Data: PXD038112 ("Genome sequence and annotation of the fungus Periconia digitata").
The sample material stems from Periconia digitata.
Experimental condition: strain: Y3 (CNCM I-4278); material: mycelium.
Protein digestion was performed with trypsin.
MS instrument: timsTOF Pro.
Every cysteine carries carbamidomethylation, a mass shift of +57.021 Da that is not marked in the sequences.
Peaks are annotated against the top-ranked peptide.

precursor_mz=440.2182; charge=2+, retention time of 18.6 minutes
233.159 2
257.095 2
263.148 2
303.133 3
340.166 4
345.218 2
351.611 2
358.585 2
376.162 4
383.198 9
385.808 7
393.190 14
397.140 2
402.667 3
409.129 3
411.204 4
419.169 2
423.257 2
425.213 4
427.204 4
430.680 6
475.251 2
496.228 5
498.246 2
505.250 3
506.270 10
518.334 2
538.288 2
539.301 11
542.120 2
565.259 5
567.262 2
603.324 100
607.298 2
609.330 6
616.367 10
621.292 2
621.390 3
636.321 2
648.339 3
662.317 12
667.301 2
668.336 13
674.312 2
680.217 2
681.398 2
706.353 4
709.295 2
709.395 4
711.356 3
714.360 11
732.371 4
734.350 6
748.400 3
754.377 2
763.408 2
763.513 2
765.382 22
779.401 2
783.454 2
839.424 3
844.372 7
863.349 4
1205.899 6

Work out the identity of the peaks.
y3+ +MSR (393.190); y4+ +I (506.270); y5+ +P (603.324); y6+ +E (732.371); y3-NH3+ (376.162); y6-H2O+ (714.360)

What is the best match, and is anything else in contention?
{"FEPIMSR": "95%"}

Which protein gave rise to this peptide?
hydroxymethylglutaryl-CoA lyase (PDIGIT_LOCUS12751, A0A9W4XT16), residues 250 to 256.

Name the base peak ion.
It is y5+ at m/z 603.324: the last 5 residues (PIMSR), charge 1+.

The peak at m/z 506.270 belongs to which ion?
The peak at m/z 506.270 belongs to y4+, i.e. the last 4 residues (IMSR), charge 1+.